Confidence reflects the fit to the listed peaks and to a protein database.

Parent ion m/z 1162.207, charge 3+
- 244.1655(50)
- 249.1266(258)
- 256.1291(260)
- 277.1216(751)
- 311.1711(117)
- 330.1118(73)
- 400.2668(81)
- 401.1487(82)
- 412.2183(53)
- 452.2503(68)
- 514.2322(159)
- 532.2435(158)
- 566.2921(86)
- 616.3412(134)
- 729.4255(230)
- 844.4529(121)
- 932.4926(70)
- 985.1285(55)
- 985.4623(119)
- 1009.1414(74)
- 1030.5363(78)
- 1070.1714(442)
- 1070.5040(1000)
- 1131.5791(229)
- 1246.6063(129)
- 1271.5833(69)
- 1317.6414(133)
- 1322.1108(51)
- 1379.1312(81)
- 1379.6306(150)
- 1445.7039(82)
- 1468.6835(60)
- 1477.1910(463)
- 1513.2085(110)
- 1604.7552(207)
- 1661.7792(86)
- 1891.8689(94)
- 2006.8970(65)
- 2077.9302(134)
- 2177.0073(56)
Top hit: LM[Dioxidation]PSAPVNTTTYVADTESEQADTWDLSERPK
P(correct): 90%
Mods: dioxidation on M2
Intensity explained: 91%
Bond coverage: 20 of 30
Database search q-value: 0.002
From protein: Nibrin (NBN, O60934)
Residues: 352-382
Protein's organism: Homo sapiens
Measured neutral mass: 3483.599 Da
Order not shown by the fragments: L1-M2, P3-A5, P6-V7, T10-Y12, T16-E17, S18-E19, S27-E28, P30-K31
Annotated peaks:
- 244.1655(50) = y2
- 249.1266(258) = a2
- 256.1291(260) = internal-PSA
- 277.1216(751) = b2
- 311.1711(117) = internal-PVN
- 330.1118(73) = unknown
- 400.2668(81) = y3
- 401.1487(82) = unknown
- 412.2183(53) = internal-PVNT
- 452.2503(68) = internal-PSAPV
- 514.2322(159) = b5-H2O
- 532.2435(158) = b5
- 566.2921(86) = y9 2+
- 616.3412(134) = y5
- 729.4255(230) = y6
- 844.4529(121) = y7
- 932.4926(70) = unknown
- 985.1285(55) = unknown
- 985.4623(119) = unknown
- 1009.1414(74) = unknown
- 1030.5363(78) = y8
- 1070.1714(442) = y29 3+
- 1070.5040(1000) = y29 3+ isotope
- 1131.5791(229) = y9
- 1246.6063(129) = y10
- 1271.5833(69) = y22 2+
- 1317.6414(133) = y11
- 1322.1108(51) = y23 2+
- 1379.1312(81) = y24 2+
- 1379.6306(150) = y24 2+ isotope
- 1445.7039(82) = y12
- 1468.6835(60) = y26-NH3 2+
- 1477.1910(463) = y26 2+
- 1513.2085(110) = unknown
- 1604.7552(207) = y29 2+
- 1661.7792(86) = y14
- 1891.8689(94) = y16
- 2006.8970(65) = y17
- 2077.9302(134) = y18
- 2177.0073(56) = y19

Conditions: Species: Homo sapiens. Sample conditions: material: purified recombinant MRN complex with ATM and DNA; strain: Expi293F (expression host); treatment: BS3 crosslinking with 80 bp dsDNA, ATP and ATM; extract: in-gel trypsin digest. Proteolysis was carried out with trypsin. Analysis was carried out on Orbitrap Exploris 480. Peaks come from MaxQuant's processed lists, in which most multiply charged fragments are given as 1+.